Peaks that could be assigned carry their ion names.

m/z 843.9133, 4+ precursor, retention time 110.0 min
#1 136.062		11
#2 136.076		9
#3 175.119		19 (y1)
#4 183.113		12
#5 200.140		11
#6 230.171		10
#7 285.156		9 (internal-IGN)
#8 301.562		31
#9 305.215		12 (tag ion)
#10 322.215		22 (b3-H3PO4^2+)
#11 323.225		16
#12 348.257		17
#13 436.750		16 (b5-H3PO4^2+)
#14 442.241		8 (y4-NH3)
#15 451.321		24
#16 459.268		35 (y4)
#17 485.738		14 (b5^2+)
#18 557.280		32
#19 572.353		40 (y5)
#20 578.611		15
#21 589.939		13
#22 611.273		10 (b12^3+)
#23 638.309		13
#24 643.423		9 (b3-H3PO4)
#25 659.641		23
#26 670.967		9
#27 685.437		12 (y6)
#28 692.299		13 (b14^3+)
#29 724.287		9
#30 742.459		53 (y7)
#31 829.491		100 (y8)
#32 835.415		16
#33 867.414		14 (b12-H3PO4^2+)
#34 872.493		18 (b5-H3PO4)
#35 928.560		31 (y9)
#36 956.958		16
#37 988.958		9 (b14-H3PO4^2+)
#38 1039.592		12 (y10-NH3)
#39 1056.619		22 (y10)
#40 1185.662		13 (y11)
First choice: (+304.21)-RVT(+79.97)NDARENEM(+15.99)DENLEQVSGIIGNLR
Confidence: firm
Modifications: a TMTpro tag on the N-terminus, phosphorylation on T3 and oxidation on M11
Theoretical neutral mass: 3371.6102 Da
Precursor error: +4.1 ppm
Share of listed intensity explained: 63%
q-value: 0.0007
Protein match: Synaptosomal-associated protein 25 (Snap25, P60879)
Location: 136-161
Neutral mass: 3371.624 Da
Order taken from the database: R1-D5, A6-D12, E13-N14, G23-L25

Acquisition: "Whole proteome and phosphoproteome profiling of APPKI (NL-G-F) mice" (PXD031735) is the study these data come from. Organism of origin: Mus musculus. Digestion was done with trypsin. The fragmentation method was HCD, and the measurements were made on Q Exactive HF.